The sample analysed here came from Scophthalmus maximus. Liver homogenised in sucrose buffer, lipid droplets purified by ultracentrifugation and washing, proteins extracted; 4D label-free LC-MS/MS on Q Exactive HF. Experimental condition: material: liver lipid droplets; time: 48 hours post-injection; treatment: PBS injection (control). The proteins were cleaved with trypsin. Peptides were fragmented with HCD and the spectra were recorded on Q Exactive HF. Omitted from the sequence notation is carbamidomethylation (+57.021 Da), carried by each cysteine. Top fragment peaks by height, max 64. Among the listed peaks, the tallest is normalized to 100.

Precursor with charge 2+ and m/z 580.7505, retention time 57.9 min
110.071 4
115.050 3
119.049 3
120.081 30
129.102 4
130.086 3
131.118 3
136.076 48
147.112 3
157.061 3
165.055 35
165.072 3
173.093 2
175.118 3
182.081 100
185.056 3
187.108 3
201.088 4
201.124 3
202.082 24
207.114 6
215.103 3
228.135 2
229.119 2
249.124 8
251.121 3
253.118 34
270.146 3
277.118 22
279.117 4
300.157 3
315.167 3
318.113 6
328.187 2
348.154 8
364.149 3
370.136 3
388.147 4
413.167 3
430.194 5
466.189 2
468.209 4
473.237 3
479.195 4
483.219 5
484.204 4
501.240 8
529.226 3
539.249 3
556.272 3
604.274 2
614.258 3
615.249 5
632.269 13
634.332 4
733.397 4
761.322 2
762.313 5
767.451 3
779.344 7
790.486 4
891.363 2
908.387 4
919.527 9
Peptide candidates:
1. SNIDAMFEAY (high, 99%)
Formula: C51H73N11O18S
Theoretical neutral mass: 1159.4856 Da
Precursor error: +0.8 ppm
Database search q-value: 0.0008
Precursor neutral mass: 1159.486 Da
Specificity: one end was not made by the enzyme
Order not shown by the fragments: S1-N2, A5-M6
Peak assignments: 120.08 = immonium F | 136.08 = immonium Y | 173.09 = internal EA-CO | 182.08 = y1 | 185.06 = b2-NH3 | 201.09 = internal EA | 201.12 = internal ID-CO | 202.08 = b2 | 228.14 = internal NI | 229.12 = internal ID | 249.12 = internal FE-CO | 251.12 = internal MF-CO | 253.12 = y2 | 277.12 = internal FE | 279.12 = internal MF | 300.16 = internal IDA | 315.17 = b3 | 318.11 = internal DAM | 348.15 = internal FEA | 364.15 = y3-H2O | 413.17 = b4-NH3 | 430.19 = b4 | 479.20 = internal AMFE | 483.22 = b5-H2O | 484.20 = b5-NH3 | 529.23 = y4 | 604.27 = a6 | 614.26 = b6-H2O | 615.25 = b6-NH3 | 632.27 = b6 | 761.32 = b7-H2O | 762.31 = b7-NH3 | 779.34 = b7 | 891.36 = b8-NH3 | 908.39 = b8